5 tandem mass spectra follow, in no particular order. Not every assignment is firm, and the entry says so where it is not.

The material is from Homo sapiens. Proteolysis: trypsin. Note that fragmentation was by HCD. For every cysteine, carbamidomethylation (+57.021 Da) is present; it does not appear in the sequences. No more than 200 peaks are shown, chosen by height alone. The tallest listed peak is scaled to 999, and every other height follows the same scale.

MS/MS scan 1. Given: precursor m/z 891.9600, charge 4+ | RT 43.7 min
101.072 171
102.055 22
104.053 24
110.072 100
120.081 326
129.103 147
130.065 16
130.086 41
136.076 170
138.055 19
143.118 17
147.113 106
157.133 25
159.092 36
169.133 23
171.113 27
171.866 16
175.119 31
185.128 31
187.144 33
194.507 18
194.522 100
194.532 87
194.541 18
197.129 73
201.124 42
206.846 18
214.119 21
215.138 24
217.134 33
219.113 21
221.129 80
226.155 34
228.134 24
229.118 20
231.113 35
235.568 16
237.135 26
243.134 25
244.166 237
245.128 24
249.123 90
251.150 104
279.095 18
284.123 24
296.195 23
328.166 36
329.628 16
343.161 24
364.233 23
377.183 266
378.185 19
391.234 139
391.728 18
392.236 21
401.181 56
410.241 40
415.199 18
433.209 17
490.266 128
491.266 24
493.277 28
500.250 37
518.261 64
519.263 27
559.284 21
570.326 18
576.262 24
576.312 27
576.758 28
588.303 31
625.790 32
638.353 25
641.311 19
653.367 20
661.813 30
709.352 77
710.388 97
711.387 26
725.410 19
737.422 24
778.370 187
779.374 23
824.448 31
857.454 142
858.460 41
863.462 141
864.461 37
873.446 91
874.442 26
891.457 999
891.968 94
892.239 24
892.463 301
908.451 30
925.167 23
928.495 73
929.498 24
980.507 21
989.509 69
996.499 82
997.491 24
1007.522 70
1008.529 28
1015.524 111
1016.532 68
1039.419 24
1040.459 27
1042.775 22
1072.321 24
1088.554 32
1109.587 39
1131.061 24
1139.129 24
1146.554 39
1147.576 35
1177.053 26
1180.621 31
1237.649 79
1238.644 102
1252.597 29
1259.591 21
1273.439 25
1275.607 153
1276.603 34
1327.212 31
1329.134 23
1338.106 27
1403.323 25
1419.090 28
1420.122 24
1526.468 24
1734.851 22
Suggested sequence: TFQIPGYTVPVVNVEVSPFTIEMSAFGYVFPK picked at isotope +1
Confidence: 0.75
Also possible: TFQIPGYTVPVVN[+0.9840]VEVSPFTIEMSAFGYVFPK (0.15)
The 1 Da shift has two readings: isotope or deamidation.
Taxon: Homo sapiens
Annotation for the first candidate: 101.072 [imm Q] | 102.055 [imm E] | 104.053 [imm M] | 120.081 [imm F] | 129.103 [y1-H2O] | 130.086 [y1-NH3] | 136.076 [imm Y] | 147.113 [y1] | 169.133 [internal-VP-CO] | 187.144 [internal-TI-CO] | 197.129 [internal-VP] | 201.124 [internal-TV] | 214.119 [internal-VN] | 215.138 [internal-TI] | 217.134 [internal-PF-CO] | 219.113 [internal-AF] | 221.129 [a2] | 226.155 [y2-H2O] | 229.118 [internal-VE] | 231.113 [b2-H2O] | 243.134 [internal-IE] | 244.166 [y2] | 245.128 [internal-PF] | 249.123 [b2] | 296.195 [internal-VPV] | 343.161 [internal-NVE] | 377.183 [b3] | 378.185 [b3 iso1] | 391.234 [y3] | 392.236 [y3 iso1] | 410.241 [internal-PVVN] | 433.209 [internal-SPFT] | 490.266 [b4] | 491.266 [b4 iso1] | 518.261 [internal-PGYTV] | 519.263 [internal-PGYTV iso1] | 588.303 [internal-PFTIE] | 638.353 [internal-PVVNVE] | 653.367 [y5] | 710.388 [y6] | 711.387 [y6 iso1] | 857.454 [y7] | 858.460 [y7 iso1] | 908.451 [b8] | 928.495 [y8] | 929.498 [y8 iso1] | 989.509 [b9-H2O] | 1007.522 [b9] | 1008.529 [b9 iso1] | 1015.524 [y9] | 1016.532 [y9 iso1] | 1275.607 [y11] | 1276.603 [y11 iso1]

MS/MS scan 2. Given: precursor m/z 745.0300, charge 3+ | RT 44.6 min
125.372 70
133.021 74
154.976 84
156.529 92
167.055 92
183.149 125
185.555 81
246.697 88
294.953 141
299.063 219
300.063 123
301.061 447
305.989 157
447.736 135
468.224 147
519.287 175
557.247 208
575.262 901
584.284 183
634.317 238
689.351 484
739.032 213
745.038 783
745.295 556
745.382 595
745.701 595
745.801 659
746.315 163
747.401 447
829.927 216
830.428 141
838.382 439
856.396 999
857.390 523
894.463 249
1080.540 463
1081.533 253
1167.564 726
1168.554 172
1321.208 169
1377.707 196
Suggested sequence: REMASPPSPLSGEFLDTKDR
Confidence: 0.90
PTMs: none
Annotation: 447.736 [y7^2] | 468.224 [b9-H2O^2] | 519.287 [y4] | 557.247 [b5-H2O] | 575.262 [b5] | 584.284 [y10^2] | 634.317 [y5] | 689.351 [y12^2] | 739.032 [parent-H2O^3] | 745.038 [parent^3] | 747.401 [y6] | 829.927 [y15^2] | 830.428 [y15^2 iso1] | 838.382 [b8-H2O] | 856.396 [b8] | 894.463 [y7] | 1080.540 [y9] | 1081.533 [y9 iso1] | 1167.564 [y10] | 1377.707 [y12]

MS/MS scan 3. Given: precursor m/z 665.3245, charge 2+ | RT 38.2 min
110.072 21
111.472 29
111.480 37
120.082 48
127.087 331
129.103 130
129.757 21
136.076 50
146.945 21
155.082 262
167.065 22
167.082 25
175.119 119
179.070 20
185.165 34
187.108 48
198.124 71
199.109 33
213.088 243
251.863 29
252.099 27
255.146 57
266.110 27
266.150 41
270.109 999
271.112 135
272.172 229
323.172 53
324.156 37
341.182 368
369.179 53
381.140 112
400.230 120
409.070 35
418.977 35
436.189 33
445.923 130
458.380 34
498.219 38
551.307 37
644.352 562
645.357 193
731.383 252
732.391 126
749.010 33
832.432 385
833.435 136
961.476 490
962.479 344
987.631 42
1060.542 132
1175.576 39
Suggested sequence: GPDVETSPFGAPR
Confidence: 0.99
PTMs: none; Taxon: Homo sapiens
Annotation: 120.082 [imm F] | 127.087 [a2] | 155.082 [b2] | 175.119 [y1] | 213.088 [internal-PD] | 252.099 [b3-H2O] | 255.146 [y2-NH3] | 270.109 [b3] | 271.112 [b3 iso1] | 272.172 [y2] | 341.182 [a4] | 369.179 [b4] | 400.230 [y4] | 498.219 [b5] | 644.352 [y6] | 645.357 [y6 iso1] | 731.383 [y7] | 732.391 [y7 iso1] | 832.432 [y8] | 833.435 [y8 iso1] | 961.476 [y9] | 962.479 [y9 iso1] | 1060.542 [y10] | 1175.576 [y11]

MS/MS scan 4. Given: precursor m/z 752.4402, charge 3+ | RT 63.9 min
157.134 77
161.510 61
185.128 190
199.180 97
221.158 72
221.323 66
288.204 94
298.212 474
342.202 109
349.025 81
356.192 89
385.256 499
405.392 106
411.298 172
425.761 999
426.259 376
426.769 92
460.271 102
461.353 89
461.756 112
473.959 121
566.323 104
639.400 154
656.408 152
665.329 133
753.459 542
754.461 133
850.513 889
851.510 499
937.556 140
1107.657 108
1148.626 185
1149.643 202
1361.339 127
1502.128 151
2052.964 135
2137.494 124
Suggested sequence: IALLLDLLQNPNSPPTGIPLR
Confidence: 0.99
PTMs: none; Taxon: Homo sapiens
Annotation: 157.134 [a2] | 185.128 [b2] | 288.204 [y2] | 298.212 [b3] | 342.202 [internal-LLD] | 356.192 [internal-LQN] | 385.256 [y3] | 411.298 [b4] | 425.761 [y8^2] | 426.259 [y8^2 iso1] | 460.271 [y9-H2O^2] | 566.323 [y11-NH3^2] | 639.400 [b6] | 656.408 [y6] | 850.513 [y8] | 851.510 [y8 iso1] | 937.556 [y9] | 1107.657 [b10] | 1148.626 [y11]

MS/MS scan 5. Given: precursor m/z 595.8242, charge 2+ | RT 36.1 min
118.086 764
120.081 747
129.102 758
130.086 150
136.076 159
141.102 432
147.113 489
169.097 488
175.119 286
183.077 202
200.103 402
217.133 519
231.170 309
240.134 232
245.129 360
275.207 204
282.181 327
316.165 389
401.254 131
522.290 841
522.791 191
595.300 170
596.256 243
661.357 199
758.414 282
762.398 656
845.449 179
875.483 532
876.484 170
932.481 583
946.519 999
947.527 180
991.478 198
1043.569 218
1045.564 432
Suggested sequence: FPALTQEQ[+0.9840]KK
Confidence: 0.55
Also possible: FPALTQ[+0.9840]EQKK (0.40)
Positional isomers that this scan does not fully resolve.
Taxon: Homo sapiens
Annotation for the first candidate: 120.081 [imm F] | 129.102 [y1-H2O] | 130.086 [y1-NH3] | 141.102 [internal-PA-CO] | 147.113 [y1] | 169.097 [internal-PA] | 217.133 [a2] | 245.129 [b2] | 275.207 [y2] | 282.181 [internal-PAL] | 316.165 [b3] | 522.290 [y9^2] | 522.791 [y9^2 iso1] | 661.357 [y5] | 762.398 [y6] | 875.483 [y7] | 876.484 [y7 iso1] | 946.519 [y8] | 947.527 [y8 iso1] | 1043.569 [y9]